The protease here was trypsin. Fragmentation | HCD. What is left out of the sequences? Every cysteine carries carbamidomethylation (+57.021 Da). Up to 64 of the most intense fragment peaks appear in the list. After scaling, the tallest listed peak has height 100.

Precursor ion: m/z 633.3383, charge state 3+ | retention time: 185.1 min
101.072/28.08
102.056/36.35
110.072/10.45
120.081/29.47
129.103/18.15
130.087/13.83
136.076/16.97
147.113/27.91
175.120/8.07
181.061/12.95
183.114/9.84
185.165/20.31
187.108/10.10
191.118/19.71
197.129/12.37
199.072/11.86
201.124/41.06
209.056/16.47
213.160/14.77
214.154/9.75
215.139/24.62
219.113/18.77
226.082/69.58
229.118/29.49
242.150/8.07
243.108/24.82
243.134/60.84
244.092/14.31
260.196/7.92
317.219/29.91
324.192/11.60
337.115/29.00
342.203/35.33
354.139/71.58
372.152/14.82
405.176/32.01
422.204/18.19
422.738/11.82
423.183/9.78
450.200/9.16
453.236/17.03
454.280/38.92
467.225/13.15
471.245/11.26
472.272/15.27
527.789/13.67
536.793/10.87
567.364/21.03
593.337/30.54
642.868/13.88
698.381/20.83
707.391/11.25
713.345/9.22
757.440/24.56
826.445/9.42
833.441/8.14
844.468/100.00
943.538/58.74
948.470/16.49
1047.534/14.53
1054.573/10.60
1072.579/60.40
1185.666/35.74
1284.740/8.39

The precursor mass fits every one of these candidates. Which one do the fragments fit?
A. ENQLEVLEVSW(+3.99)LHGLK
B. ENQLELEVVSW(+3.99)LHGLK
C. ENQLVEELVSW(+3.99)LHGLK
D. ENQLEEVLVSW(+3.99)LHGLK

A fits best.

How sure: 0.90
Peak annotations: imm Q = 101.07; a1 = 102.06; imm H = 110.07; y1-H2O = 129.10; y1-NH3 = 130.09; y1 = 147.11; int(VL-CO) = 185.17; int(VS) = 187.11; int(EV-CO) = 201.12; int(VL) = 213.16; int(QL-CO) = 214.15; int(LE-CO) = 215.14; b2-H2O = 226.08; int(EV) = 229.12; int(QL) = 242.15; int(NQ) = 243.11; int(LE) = 243.13; b2 = 244.09; y2 = 260.20; y3 = 317.22; int(LEV-H2O) = 324.19; int(LEV) = 342.20; b3-H2O = 354.14; b3 = 372.15; y7²⁺ = 422.74; y4 = 454.28; b4-H2O = 467.23; int(EVLE) = 471.25; y8²⁺ = 472.27; y9-H2O²⁺ = 527.79; y9²⁺ = 536.79; y5 = 567.36; y10²⁺ = 593.34; y11²⁺ = 642.87; y12-H2O²⁺ = 698.38; y12²⁺ = 707.39; b6 = 713.35; y6 = 757.44; y7 = 844.47; y8 = 943.54; y9-H2O = 1054.57; y9 = 1072.58; y10 = 1185.67; y11 = 1284.74